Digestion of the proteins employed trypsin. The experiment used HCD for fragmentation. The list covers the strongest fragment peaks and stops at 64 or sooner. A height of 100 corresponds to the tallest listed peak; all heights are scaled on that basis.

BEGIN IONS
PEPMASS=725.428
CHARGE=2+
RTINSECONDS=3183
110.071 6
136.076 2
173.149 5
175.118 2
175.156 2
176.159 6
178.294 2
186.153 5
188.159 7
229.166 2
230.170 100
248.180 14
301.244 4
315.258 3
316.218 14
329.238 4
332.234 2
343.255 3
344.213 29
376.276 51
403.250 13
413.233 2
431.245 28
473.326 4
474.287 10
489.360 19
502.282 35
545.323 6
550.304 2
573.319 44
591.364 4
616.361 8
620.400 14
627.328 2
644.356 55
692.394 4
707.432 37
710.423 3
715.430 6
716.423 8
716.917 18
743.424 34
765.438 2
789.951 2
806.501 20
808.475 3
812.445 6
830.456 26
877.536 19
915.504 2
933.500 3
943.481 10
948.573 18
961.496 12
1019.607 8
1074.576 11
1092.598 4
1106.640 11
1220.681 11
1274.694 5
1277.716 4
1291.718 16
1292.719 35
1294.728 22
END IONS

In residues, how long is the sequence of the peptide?
10 residues in total.

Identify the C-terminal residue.
Lysine, K.

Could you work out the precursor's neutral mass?
Applying (m/z − 1.00728) × 2 yields 1448.841 Da.

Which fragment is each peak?
y1 +K[TMT6plex] = 376.276; y2 +L = 489.360; y3 +M = 620.400; y4 +S = 707.432; y5 +V = 806.501; y6 +A = 877.536; y7 +A = 948.573; y8 +A = 1019.607; y9 +S = 1106.640; b1 +[TMT6plex]-N = 344.213; b2 +S = 431.245; b3 +A = 502.282; b4 +A = 573.319; b5 +A = 644.356; b6 +V = 743.424; b7 +S = 830.456; b8 +M = 961.496; b9 +L = 1074.576; b2-H2O = 413.233; b5-NH3 = 627.328; b7-H2O = 812.445; b8-H2O = 943.481; a1 = 316.218; a2 = 403.250; a3 = 474.287; a4 = 545.323; a5 = 616.361; a6 = 715.430; a8 = 933.500; parent-H2O^2 = 716.423; parent-NH3^2 = 716.917; whole tag = 230.170

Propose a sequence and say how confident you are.
[TMT6plex]-NSAAAVSMLK[TMT6plex] 0.99

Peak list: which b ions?
b1, b2, b3, b4, b5, b6, b7, b8 and b9.

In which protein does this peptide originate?
Proteasome subunit alpha type-4 (PSMA4, P25789, Homo sapiens), residues 167 to 176; number of other genes with the same peptide: 1.